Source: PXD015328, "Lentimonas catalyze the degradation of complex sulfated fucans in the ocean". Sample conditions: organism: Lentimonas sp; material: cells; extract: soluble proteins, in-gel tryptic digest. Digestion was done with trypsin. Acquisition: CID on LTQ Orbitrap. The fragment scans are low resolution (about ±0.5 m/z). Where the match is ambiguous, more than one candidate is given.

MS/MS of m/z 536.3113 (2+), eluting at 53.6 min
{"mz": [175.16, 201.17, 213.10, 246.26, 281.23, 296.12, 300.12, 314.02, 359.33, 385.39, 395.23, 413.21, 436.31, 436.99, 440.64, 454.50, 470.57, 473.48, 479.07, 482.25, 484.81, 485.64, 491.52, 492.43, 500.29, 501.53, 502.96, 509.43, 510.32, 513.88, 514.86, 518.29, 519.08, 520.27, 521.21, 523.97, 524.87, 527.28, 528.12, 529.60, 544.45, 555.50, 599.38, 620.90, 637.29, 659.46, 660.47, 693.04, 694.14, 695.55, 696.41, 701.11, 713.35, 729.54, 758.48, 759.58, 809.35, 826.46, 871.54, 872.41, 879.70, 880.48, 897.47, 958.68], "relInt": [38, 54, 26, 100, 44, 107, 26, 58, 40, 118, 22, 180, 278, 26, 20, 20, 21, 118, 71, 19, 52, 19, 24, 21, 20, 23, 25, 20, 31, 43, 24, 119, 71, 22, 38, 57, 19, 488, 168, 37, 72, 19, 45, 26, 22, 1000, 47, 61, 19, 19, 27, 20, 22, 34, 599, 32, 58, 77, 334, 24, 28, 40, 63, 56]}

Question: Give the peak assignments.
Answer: 175.16 is y1, 201.17 is b2, 246.26 is y2, 296.12 is b3-H2O, 359.33 is y3, 385.39 is a4, 395.23 is b4-H2O, 413.21 is b4, 436.31 is y8^2+, 473.48 is y4, 510.32 is b5-H2O, 527.28 is precursor-H2O^2+, 544.45 is y5, 599.38 is b6, 659.46 is y6, 660.47 is y6 iso1, 696.41 is b7-NH3, 713.35 is b7, 758.48 is y7, 759.58 is y7 iso1, 826.46 is b8, 871.54 is y8, 872.41 is y8 iso1, 880.48 is b9-NH3, 897.47 is b9, 958.68 is y9

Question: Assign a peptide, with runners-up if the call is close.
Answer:
- LSLVDANLAR, probability 99%

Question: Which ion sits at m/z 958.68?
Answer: Peak at m/z 958.68, assigned y9: the last 9 residues (SLVDANLAR), charge 1+.

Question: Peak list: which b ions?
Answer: b2, b4, b6, b7, b8 and b9.

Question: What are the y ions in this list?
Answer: y1, y2, y3, y4, y5, y6, y7, y8 and y9.